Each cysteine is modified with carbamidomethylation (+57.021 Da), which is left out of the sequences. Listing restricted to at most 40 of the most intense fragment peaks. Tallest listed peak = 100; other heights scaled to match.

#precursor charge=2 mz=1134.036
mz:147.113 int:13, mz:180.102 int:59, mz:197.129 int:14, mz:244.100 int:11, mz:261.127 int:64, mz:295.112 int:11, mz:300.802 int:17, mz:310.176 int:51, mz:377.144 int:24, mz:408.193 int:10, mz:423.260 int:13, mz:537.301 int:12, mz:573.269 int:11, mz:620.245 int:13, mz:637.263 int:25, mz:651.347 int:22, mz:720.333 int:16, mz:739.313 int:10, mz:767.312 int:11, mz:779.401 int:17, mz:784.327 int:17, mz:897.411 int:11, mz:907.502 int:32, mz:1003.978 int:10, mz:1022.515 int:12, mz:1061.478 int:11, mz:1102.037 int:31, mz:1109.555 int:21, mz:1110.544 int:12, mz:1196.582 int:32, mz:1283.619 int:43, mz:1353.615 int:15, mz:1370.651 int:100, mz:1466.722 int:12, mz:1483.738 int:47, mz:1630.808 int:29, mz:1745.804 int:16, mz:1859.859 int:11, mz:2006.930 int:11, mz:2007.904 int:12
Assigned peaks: y1 +K = 147.113, y2 +Y = 310.176, y3 +L = 423.260, y4 +N = 537.301, y5 +N = 651.347, y6 +Q = 779.401, y7 +K = 907.502, y8 +D = 1022.515, y9 +S = 1109.555, y10 +S = 1196.582, y11 +S = 1283.619, y12 +S = 1370.651, y13 +L = 1483.738, y14 +F = 1630.808, y15 +D = 1745.804, y16 +N = 1859.859, y17 +F = 2006.930, y17(2+) = 1003.978, b2 +LM[Oxidation] = 261.127, b3 +F = 408.193, b5 +ND = 637.263, b6 +F = 784.327, b7 +L = 897.411, y12-NH3 = 1353.615, y13-NH3 = 1466.722, b2-CH4SO = 197.129, b5-CH4SO = 573.269, b5-NH3 = 620.245, b6-CH4SO = 720.333, b6-NH3 = 767.312, prec-CH4SO(2+) = 1102.037, int(M[Oxidation]F) = 295.112, int(FND) = 377.144
Matches:
  LM[Oxidation]FNDFLSSSSDKQNNLYK	0.99
Modifications: oxidation on M2
Elemental formula: C99H151N25O34S
Matched intensity: 86%
Bonds covered: 17 of 18
Species: Rattus norvegicus
Residues whose order the peaks leave open: L1-M2

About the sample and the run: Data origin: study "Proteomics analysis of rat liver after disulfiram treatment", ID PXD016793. Source organism: Rattus norvegicus. The sample: strain: Sprague-Dawley; material: liver; treatment: none (standard diet alone); dose: 0 mg/kg body weight; medium: standard diet; time: 12 weeks. enzyme=trypsin. Instrument and fragmentation method: Q Exactive, HCD.